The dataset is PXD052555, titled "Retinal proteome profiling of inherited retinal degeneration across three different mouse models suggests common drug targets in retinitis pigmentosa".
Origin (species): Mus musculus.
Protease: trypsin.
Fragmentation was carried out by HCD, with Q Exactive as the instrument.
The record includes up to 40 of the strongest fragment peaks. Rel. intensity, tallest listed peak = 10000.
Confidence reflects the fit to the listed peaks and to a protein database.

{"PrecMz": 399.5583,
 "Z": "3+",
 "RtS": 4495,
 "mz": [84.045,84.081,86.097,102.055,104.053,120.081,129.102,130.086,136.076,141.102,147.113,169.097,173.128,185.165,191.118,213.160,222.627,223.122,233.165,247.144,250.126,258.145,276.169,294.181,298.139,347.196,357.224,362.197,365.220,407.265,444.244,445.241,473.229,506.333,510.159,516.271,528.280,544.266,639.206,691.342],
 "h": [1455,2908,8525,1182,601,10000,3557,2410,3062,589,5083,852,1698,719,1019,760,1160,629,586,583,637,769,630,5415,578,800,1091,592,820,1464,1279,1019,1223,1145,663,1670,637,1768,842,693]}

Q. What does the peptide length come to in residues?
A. A total of 10 residues.

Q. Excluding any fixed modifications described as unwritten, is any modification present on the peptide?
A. No reportable modification.

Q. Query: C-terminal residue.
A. K, that is, lysine.

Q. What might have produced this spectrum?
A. MRGQAFVIFK, probability 0.99

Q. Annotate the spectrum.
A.
84.045: imm(Q-NH3)
84.081: imm(K-NH3)
86.097: imm(L/I)
104.053: imm(M)
120.081: imm(F)
129.102: y1-H2O
130.086: y1-NH3
147.113: y1
185.165: int(VI-CO)
213.160: int(VI)
247.144: int(FV)
276.169: y2-H2O
294.181: y2
407.265: y3
473.229: b4
506.333: y4
516.271: a5
544.266: b5

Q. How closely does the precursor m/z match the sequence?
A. By calculation the m/z is 399.5585, which means an error of -0.4 ppm.

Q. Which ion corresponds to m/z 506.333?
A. m/z 506.333 is labelled y4, which refers to the last 4 residues (VIFK), charge 1+.

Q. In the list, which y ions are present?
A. y1, y2, y3 and y4.

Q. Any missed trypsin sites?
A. Cleavage did not occur after R2; the total is 1.